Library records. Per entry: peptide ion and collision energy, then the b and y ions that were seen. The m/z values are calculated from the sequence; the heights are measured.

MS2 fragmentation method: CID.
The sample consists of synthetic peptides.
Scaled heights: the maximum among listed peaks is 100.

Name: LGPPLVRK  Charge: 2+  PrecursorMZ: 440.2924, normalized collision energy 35
303.214 2 y_2
306.713 3 y_5²⁺
355.240 100 y_6²⁺
383.750 24 y_7²⁺
402.282 1 y_3
515.366 2 y_4
612.419 12 y_5
709.472 4 y_6
733.472 2 b_7
766.493 1 y_7

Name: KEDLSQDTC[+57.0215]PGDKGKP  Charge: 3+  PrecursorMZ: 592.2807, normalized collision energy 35
215.145 4 y_4²⁺
244.166 6 y_2
258.145 4 b_2
301.187 2 y_3
349.695 12 y_7²⁺
373.172 2 b_3
408.690 8 b_7²⁺
429.282 12 y_4
429.711 4 y_8²⁺
459.214 12 b_8²⁺
480.234 10 y_9²⁺
486.256 12 b_4
537.748 15 y_10²⁺
539.229 58 b_9²⁺
544.309 19 y_5
573.288 15 b_5
601.330 4 y_6
601.777 4 y_11²⁺
616.267 10 b_11²⁺
645.293 6 y_12²⁺
673.780 4 b_12²⁺
698.383 31 y_7
701.346 12 b_6
737.828 4 b_13²⁺
759.349 15 y_14²⁺
766.338 8 b_14²⁺
816.373 17 b_7
823.870 33 y_15²⁺
830.386 100 b_15²⁺
858.414 6 y_8
917.421 6 b_8
959.461 4 y_9
1077.452 6 b_9
1346.553 2 b_12

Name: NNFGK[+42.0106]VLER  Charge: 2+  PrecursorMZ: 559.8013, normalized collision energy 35
175.119 6 y_1
229.093 24 b_2
304.162 30 y_2
376.162 40 b_3
417.246 34 y_3
433.183 5 b_4
445.758 12 y_7²⁺
502.780 12 y_8²⁺
516.314 40 y_4
603.289 12 b_5
686.420 14 y_5
702.357 9 b_6
743.441 100 y_6
815.441 11 b_7
890.509 68 y_7
944.484 6 b_8

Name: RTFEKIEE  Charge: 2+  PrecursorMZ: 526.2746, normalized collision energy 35
258.156 9 b_2
259.645 6 y_4²⁺
277.103 13 y_2
324.166 4 y_5²⁺
388.227 11 b_6²⁺
390.187 11 y_3
405.224 13 b_3
448.224 25 y_7²⁺
452.748 100 b_7²⁺
518.282 2 y_4
534.267 34 b_4
647.325 4 y_5
662.362 51 b_5
775.446 87 b_6
895.441 6 y_7
904.489 9 b_7

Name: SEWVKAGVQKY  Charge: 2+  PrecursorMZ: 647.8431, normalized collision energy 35
217.082 12 b_2
310.176 22 y_2
315.666 1 b_5²⁺
397.232 3 y_7²⁺
403.161 59 b_3
438.235 7 y_3
493.259 1 b_9²⁺
502.230 28 b_4
537.303 4 y_4
539.806 100 y_9²⁺
557.306 25 b_10²⁺
594.325 25 y_5
604.327 7 y_10²⁺
630.325 30 b_5
665.362 43 y_6
701.362 14 b_6
758.383 7 b_7
793.457 70 y_7
857.452 20 b_8
892.525 41 y_8
985.510 38 b_9
1078.604 18 y_9
1113.605 5 b_10